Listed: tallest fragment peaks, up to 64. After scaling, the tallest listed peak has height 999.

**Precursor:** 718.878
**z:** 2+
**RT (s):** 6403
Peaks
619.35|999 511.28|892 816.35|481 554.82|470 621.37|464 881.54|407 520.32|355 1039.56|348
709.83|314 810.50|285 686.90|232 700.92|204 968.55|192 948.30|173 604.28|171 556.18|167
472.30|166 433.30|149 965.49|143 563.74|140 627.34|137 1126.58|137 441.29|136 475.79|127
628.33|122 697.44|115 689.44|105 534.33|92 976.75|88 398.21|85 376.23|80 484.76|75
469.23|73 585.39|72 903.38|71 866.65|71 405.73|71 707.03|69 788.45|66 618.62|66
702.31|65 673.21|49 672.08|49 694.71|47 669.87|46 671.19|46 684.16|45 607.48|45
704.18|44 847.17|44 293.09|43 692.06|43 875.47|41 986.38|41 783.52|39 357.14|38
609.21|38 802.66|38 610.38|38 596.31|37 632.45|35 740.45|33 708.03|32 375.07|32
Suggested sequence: [TMT6plex]-LEPQIASASEY [99%]
Chemical formula: C61[13C]4H102N13[15N]O22
Explained intensity: 28%
Protein match: Perilipin-3 (PLIN3, O60664)
Residues: 85-95
Organism: Homo sapiens
Peptide ends: one end was not made by the enzyme
Residues whose order the peaks leave open: L1-E2, P3-Q4, E10-Y11
Assigned peaks: 398.21 [y3], 469.23 [y4], 556.18 [y5], 627.34 [y6], 740.45 [y7], 965.49 [y9], 472.30 [b2], 697.44 [b4], 810.50 [b5], 881.54 [b6], 968.55 [b7], 1039.56 [b8], 1126.58 [b9], 293.09 [y2-H2O], 609.21 [y6-H2O], 709.83 [parent-H2O++]

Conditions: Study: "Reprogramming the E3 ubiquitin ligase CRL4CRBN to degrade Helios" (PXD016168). Sample species: Homo sapiens. The sample: run type: fraction series; strain: Jurkat; material: cells; health: T-cell acute lymphoblastic leukemia cell line; time: 4 hours; tmt channels: vehicle (DMSO) x3, ALV1 1 µM, ALV2 1 µM; fraction: 1. Proteins were cut into peptides with trypsin. Precursors were fragmented using CID; instrument: Orbitrap Fusion Lumos. The fragment scans are low resolution (about ±0.5 m/z).